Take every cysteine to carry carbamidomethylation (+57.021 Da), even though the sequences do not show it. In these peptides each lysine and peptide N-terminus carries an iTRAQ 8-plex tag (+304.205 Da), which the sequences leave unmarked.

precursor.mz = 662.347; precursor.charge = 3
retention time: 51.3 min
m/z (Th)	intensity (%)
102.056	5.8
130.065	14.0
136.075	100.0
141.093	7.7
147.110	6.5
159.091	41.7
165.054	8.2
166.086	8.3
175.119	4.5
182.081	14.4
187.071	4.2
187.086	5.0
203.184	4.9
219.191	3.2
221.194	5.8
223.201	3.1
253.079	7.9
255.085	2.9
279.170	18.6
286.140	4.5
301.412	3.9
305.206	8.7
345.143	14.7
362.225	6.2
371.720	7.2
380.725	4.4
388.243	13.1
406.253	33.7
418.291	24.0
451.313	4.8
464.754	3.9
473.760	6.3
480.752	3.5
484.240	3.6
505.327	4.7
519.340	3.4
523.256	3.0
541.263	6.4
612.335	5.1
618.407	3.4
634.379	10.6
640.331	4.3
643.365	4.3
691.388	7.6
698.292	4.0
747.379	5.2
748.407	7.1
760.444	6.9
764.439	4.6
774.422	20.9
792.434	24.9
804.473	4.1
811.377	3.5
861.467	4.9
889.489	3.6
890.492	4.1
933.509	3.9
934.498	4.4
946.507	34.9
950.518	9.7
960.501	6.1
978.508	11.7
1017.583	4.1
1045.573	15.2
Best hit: LSIGEEQLINFM[Oxidation]DR [strong, 90%]
Modified residues: oxidation on M12; Bond coverage: 8 of 13; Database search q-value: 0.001; Order taken from the database: G4-E5, Q7-L8, N10-D13
Peak annotations:
- 102.056: imm(E)
- 175.119: y1
- 418.291: b1
- 505.327: b2
- 618.407: b3
- 698.292: y5
- 747.379: y6-CH4SO
- 804.473: b5
- 811.377: y6
- 933.509: b6

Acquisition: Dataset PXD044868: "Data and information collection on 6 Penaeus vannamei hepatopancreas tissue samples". Source species: Penaeus vannamei. Sample conditions: material: hepatopancreas; treatment: white spot syndrome virus infection; time: 12 h post infection. Proteins were digested with trypsin. These spectra were measured on Q Exactive HF.